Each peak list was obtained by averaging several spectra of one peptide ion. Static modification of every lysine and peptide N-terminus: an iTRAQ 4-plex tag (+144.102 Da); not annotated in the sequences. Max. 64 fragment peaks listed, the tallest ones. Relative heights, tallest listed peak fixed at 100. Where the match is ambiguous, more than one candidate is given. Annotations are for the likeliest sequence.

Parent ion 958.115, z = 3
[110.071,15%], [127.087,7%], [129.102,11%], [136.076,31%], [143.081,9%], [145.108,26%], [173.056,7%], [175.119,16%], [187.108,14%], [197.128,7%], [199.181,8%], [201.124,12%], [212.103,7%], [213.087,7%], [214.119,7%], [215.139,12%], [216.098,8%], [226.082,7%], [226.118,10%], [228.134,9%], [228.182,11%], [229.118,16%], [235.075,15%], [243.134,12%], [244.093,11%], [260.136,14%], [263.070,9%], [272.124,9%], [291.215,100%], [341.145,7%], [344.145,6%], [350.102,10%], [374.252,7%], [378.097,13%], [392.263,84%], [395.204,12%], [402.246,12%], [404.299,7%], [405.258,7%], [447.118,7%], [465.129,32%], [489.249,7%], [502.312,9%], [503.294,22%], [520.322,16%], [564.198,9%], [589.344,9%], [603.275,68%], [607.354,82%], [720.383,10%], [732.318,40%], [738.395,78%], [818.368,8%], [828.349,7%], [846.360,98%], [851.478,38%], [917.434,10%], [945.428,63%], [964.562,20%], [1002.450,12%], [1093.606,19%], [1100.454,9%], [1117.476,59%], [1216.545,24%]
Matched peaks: y1 +K (291.215), y2 +T (392.263), y3 +Q (520.322), y4 +S (607.354), y5 +M (738.395), y6 +I (851.478), y7 +L (964.562), y8 +E (1093.606), b1 +D (260.136), b4 +LDD (603.275), b5 +E (732.318), b6 +N (846.360), b7 +V (945.428), b8 +G (1002.450), b9 +D (1117.476), b10 +V (1216.545), y2-H2O (374.252), y3-H2O (502.312), y3-NH3 (503.294), y4-H2O (589.344), y5-H2O (720.383), b6-H2O (828.349), b9-NH3 (1100.454), a6 (818.368), a7 (917.434), int GD (173.056), int VS (187.108), int LD-CO (201.124), int NV (214.119), int EL-CO (215.139), int SQ (216.098), int EN-H2O (226.082), int LD (229.118), int SM(+15.99) (235.075), int EL (243.134), int EN (244.093), int M(+15.99)D (263.070), int VGD (272.124), int LDD (344.145), int SM(+15.99)D (350.102), int M(+15.99)DD (378.097), int SM(+15.99)DD (465.129), intact tag (145.108)
Match: DLDDENVGDVSM(+15.99)DDVELIMSQTK
Reliability: firm
Competing matches: none in contention
Elemental formula: C112[13C]6H194N28[15N]2O48S2
Calculated mass: 2871.3245 Da
Matched intensity: 84%
Cleavages seen: 16 of 22

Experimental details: The sample comes from Plasmodium falciparum. Fragmented by HCD.